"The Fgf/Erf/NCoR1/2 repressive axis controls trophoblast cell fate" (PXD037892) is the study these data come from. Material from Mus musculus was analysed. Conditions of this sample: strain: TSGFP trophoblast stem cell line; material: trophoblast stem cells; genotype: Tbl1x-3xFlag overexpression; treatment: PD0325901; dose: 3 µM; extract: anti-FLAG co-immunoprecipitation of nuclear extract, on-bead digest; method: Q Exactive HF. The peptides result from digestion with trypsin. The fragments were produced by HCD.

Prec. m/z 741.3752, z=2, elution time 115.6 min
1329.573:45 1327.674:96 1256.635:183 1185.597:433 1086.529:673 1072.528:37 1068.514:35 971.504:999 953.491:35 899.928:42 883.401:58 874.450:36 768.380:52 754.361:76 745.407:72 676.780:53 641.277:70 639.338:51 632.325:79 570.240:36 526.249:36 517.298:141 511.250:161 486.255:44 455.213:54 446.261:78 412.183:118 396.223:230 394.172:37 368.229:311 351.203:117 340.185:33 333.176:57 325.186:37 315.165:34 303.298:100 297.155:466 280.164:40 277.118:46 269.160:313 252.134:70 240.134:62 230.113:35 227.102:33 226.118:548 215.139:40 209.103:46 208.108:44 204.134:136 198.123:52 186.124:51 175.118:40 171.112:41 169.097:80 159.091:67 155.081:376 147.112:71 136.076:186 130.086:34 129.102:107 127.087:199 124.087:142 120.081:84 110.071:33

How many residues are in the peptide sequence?
It has 15 residues.

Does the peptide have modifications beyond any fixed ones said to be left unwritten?
No reportable modification.

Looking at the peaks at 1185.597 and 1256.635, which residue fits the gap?
The peaks are 71.038 apart, matching alanine (A) with residue mass 71.037.

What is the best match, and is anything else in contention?
GPAAVDPELDALEGK
Probability: 99%
Next best: none found

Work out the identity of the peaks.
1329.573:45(n/a) 1327.674:96(y13+) 1256.635:183(y12+) 1185.597:433(y11+) 1086.529:673(y10+) 1072.528:37(n/a) 1068.514:35(y10-H2O+) 971.504:999(y9+) 953.491:35(y9-H2O+) 899.928:42(n/a) 883.401:58(n/a) 874.450:36(y8+) 768.380:52(n/a) 754.361:76(n/a) 745.407:72(y7+) 676.780:53(n/a) 641.277:70(n/a) 639.338:51(PELDAL internal) 632.325:79(y6+) 570.240:36(n/a) 526.249:36(PELDA internal) 517.298:141(y5+) 511.250:161(b6+) 486.255:44(y9++) 455.213:54(DPEL internal) 446.261:78(y4+) 412.183:118(n/a) 396.223:230(b5+) 394.172:37(n/a) 368.229:311(a5+) 351.203:117(n/a) 340.185:33(PEL internal) 333.176:57(y3+) 325.186:37(n/a) 315.165:34(y3-H2O+) 303.298:100(n/a) 297.155:466(b4+) 280.164:40(n/a) 277.118:46(n/a) 269.160:313(a4+) 252.134:70(n/a) 240.134:62(PAA internal) 230.113:35(n/a) 227.102:33(PE internal) 226.118:548(b3+) 215.139:40(n/a) 209.103:46(n/a) 208.108:44(b3-H2O+) 204.134:136(y2+) 198.123:52(a3+) 186.124:51(y2-H2O+) 175.118:40(n/a) 171.112:41(AV internal) 169.097:80(PA internal) 159.091:67(n/a) 155.081:376(b2+) 147.112:71(y1+) 136.076:186(n/a) 130.086:34(y1-NH3+) 129.102:107(y1-H2O+) 127.087:199(a2+) 124.087:142(n/a) 120.081:84(n/a) 110.071:33(n/a)

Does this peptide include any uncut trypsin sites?
The peptide contains none.

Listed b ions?
b2, b3, b4, b5 and b6.

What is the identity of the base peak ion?
The peak at m/z 971.504 belongs to y9+, i.e. the last 9 residues (PELDALEGK), charge 1+.

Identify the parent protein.
Zinc finger and BTB domain containing 10 (Zbtb10, E9Q8X5), residues 152 to 166.